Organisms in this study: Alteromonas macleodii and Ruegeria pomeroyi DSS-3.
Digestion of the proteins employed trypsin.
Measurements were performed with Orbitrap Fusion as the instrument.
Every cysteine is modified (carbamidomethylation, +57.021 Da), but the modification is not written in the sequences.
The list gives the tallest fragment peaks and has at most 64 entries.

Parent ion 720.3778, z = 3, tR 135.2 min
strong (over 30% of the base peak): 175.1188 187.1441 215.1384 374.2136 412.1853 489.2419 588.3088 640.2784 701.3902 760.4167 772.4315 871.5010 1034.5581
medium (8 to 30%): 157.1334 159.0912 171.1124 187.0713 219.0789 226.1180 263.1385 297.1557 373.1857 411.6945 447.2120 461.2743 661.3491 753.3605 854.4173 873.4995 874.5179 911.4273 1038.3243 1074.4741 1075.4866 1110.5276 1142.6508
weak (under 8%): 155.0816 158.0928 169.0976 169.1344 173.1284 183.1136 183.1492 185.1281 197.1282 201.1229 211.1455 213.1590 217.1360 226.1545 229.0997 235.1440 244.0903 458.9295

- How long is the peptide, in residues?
  Residues: 20.

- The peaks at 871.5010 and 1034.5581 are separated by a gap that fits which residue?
  The step is 163.0571; tyrosine (Y) has residue mass 163.0633 and matches it.

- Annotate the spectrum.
  * 772.4315 = y7
* 412.1853 = internal-PQAD
* 588.3088 = y5
* 175.1188 = y1
* 187.1441 = a2
* 374.2136 = y3
* 701.3902 = y6
* 871.5010 = y8
* 489.2419 = y4
* 215.1384 = b2
* 1034.5581 = y9
* 640.2784 = internal-PQADPM
* 226.1180 = internal-PQ
* 854.4173 = b8
* 297.1557 = internal-PQA
* 157.1334 = internal-AL-CO
* 187.0713 = internal-AD
* 263.1385 = internal-YV
* 171.1124 = internal-VA
* 173.1284 = internal-LS-CO
* 244.0903 = internal-DQ
* 235.1440 = internal-YV-CO
* 158.0928 = y1-NH3
* 211.1455 = internal-LP
* 183.1492 = internal-LP-CO
* 213.1590 = internal-LV
* 201.1229 = internal-LS
* 185.1281 = internal-AL
* 229.0997 = internal-PM
* 197.1282 = b2-H2O
* 183.1136 = internal-LS-H2O

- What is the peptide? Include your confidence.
  1. TLPQADPMLSAYVALVDQAR (0.99)

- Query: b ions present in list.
  b2 and b8.